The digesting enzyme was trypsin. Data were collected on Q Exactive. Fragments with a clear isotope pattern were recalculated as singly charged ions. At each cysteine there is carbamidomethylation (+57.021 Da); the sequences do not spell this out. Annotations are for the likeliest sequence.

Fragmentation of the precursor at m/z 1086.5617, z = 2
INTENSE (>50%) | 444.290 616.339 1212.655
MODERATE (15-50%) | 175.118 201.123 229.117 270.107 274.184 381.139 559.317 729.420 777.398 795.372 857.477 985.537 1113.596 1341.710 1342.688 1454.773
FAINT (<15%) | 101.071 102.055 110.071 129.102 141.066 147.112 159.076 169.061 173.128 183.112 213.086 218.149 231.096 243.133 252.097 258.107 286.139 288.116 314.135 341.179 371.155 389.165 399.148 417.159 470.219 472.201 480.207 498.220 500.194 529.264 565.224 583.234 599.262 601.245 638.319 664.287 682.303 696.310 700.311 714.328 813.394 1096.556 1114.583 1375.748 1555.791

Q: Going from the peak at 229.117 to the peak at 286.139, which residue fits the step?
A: The two peaks differ by 57.022; this matches glycine (G), residue mass 57.021.

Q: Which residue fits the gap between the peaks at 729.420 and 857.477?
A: The residue matching the gap of 128.057 is glutamine (Q), residue mass 128.059.

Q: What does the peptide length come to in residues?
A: Residues: 20.

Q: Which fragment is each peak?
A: [(101.071, "immonium Q"), (102.055, "immonium E"), (141.066, "internal GT-18"), (159.076, "internal GT"), (175.118, "y1"), (201.123, "a2"), (213.086, "internal TE-18"), (229.117, "b2"), (231.096, "internal TE"), (243.133, "internal LE"), (270.107, "internal EGT-18"), (274.184, "y2"), (286.139, "b3"), (288.116, "internal EGT"), (389.165, "internal GTET"), (417.159, "internal EGTE"), (444.290, "y4"), (498.220, "b5-18"), (559.317, "y5"), (599.262, "b6-18"), (616.339, "y6"), (700.311, "b7-18"), (729.420, "y7"), (813.394, "b8-18"), (857.477, "y8"), (985.537, "y9"), (1096.556, "y10-17"), (1113.596, "y10"), (1212.655, "y11"), (1341.710, "y12"), (1454.773, "y13")]

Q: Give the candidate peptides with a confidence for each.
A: VEGTETTLEVQQQLGDGIVR
Est. probability: 99%
Not ruled out: n/a

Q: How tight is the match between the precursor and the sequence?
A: From the calculated m/z, 1086.5608, an error of +0.9 ppm follows.